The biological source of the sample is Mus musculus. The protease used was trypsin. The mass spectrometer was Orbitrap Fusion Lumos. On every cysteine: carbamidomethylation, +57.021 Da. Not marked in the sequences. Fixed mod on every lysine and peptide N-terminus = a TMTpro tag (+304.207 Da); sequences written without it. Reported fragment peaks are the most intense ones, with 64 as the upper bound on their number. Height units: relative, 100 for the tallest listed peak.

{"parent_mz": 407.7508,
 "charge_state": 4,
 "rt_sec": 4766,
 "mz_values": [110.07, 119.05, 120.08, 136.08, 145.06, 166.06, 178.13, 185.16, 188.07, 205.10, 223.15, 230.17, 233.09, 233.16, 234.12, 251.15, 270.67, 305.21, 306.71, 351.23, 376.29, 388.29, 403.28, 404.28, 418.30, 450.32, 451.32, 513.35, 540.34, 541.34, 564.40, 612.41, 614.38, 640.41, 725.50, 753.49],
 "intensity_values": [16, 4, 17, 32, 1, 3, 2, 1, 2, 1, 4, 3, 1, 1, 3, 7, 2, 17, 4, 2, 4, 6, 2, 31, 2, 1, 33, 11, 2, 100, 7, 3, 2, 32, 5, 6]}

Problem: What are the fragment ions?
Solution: y1 +K = 451.32, y2 +Y = 614.38, b1 +V = 404.28, b2 +H = 541.34, b3 +V = 640.41, b4 +I = 753.49, a1 = 376.29, a2 = 513.35, a3 = 612.41, a4 = 725.50, imm H = 110.07, imm F = 120.08, imm Y = 136.08, whole tag = 305.21

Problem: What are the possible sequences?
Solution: VHVIFNYK
Chance of being right: 99%

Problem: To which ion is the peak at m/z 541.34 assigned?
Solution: That peak, m/z 541.34, is b2: the first 2 residues (VH), charge 1+.

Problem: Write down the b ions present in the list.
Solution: b1, b2, b3 and b4.